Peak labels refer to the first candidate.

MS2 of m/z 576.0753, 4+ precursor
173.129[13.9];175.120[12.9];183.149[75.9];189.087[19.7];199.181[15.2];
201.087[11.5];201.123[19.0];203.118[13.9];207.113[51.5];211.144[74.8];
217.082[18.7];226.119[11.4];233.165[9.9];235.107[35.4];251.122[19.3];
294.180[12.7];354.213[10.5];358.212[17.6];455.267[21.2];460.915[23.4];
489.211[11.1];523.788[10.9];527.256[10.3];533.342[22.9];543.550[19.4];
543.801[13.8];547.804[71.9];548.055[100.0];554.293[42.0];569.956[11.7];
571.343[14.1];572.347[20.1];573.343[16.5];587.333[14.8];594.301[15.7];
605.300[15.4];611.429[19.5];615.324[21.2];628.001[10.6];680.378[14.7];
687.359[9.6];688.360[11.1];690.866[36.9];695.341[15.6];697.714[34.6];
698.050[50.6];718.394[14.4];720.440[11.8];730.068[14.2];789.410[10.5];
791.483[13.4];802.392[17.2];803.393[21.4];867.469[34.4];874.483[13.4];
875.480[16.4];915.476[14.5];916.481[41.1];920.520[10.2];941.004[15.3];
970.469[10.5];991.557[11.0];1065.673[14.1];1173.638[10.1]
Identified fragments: 183.15: a2 | 211.14: b2 | 354.21: int PQK | 358.21: int PLF | 455.27: int PPLF | 460.92: y12^3 | 547.80: y19^4 | 548.06: y19^4 isotope | 594.30: y5 | 680.38: int PPLFPQ | 690.87: y12^2 | 695.34: y6 | 697.71: y18^3 | 698.05: y18^3 isotope | 730.07: y19^3 | 867.47: y15^2 | 941.00: y16^2 | 970.47: y8
Candidates, best first:
1. IPPLFPQKPLSLFQTSHTLH (prob. 0.90)
Theoretical neutral mass: 2300.2681 Da | Error: +1.7 ppm | Matched intensity: 45% | Protein match: Cell cycle and apoptosis regulator protein 2 (CCAR2, Q8N163) | Taxon: Homo sapiens | Order taken from the database: P3-L4, P6-K8, P9-L12, F13-Q14, S16-H20

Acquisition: Source species: Homo sapiens. Frag. method: HCD.